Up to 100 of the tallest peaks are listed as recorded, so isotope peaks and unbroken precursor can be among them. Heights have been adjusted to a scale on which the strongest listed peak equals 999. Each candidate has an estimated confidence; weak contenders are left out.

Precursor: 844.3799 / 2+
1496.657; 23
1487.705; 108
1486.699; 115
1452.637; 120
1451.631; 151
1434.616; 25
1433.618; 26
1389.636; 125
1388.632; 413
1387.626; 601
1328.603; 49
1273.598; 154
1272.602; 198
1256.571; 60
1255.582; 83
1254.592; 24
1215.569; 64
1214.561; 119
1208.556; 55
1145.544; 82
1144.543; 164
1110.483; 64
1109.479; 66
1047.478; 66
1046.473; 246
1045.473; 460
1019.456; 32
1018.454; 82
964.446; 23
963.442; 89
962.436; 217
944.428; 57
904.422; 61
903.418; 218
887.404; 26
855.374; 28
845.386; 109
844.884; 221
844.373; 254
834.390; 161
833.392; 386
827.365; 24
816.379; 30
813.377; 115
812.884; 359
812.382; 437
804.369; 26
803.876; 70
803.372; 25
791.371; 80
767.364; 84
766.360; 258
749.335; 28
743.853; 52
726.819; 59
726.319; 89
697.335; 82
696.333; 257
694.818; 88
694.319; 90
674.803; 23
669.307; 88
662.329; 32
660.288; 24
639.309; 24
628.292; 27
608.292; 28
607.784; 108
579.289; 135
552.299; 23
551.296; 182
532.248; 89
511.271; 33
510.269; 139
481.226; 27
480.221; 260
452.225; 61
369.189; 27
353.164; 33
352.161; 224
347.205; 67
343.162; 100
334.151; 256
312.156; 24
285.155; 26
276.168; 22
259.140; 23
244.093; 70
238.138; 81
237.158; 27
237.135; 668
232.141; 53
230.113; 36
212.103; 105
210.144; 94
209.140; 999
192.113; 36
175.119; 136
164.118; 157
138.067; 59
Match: HVDQVM[Oxidation]EHGEYATR
ID confidence: 0.99
PTMs: oxidation on M6; Elemental formula: C70H106N22O25S; Monoisotopic mass: 1686.7420 Da; Mass error: +1.9 ppm; Bonds covered: 12 of 13; Measured neutral mass: 1686.745 Da; Order taken from the database: H1-V2
Annotated peaks: y1 +R = 175.119 | y2 +T = 276.168 | y3 +A = 347.205 | y4 +Y = 510.269 | y5 +E = 639.309 | y6 +G = 696.333 | y7 +H = 833.392 | y8 +E = 962.436 | y9 +M[Oxidation] = 1109.479 | y12 +DQV = 1451.631 | b2 +HV = 237.135 | b3 +D = 352.161 | b4 +Q = 480.221 | b5 +V = 579.289 | b6 +M[Oxidation] = 726.319 | b7 +E = 855.374 | y2-NH3 = 259.140 | y8-H2O = 944.428 | y9-CH4SO = 1045.473 | y10-CH4SO = 1144.543 | y11-CH4SO = 1272.602 | y11-NH3^2+ = 660.288 | y12-CH4SO = 1387.626 | y12-H2O = 1433.618 | y13-CH4SO = 1486.699 | b3-H2O = 334.151 | b6-CH4SO = 662.329 | b7-CH4SO = 791.371 | a2 = 209.140 | a4 = 452.225 | a5 = 551.296 | precursor-CH4SO^2+ = 812.382 | int DQ = 244.093 | int VDQ = 343.162 | a2 iso1 = 210.144 | b2 iso1 = 238.138 | b3 iso1 = 353.164 | b4 iso1 = 481.226 | y4 iso1 = 511.271 | a5 iso1 = 552.299 | y6 iso1 = 697.335 | precursor-CH4SO^2+ iso1 = 812.884 | y7 iso1 = 834.390 | y8 iso1 = 963.442 | y8 iso2 = 964.446 | y9-CH4SO iso1 = 1046.473 | y9-CH4SO iso2 = 1047.478 | y9 iso1 = 1110.483 | y10-CH4SO iso1 = 1145.544 | y11-CH4SO iso1 = 1273.598 | y12-CH4SO iso1 = 1388.632 | y12-CH4SO iso2 = 1389.636 | y12-H2O iso1 = 1434.616 | y12 iso1 = 1452.637 | y13-CH4SO iso1 = 1487.705

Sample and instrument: The digestion used trypsin. Ion dissociation was performed by HCD.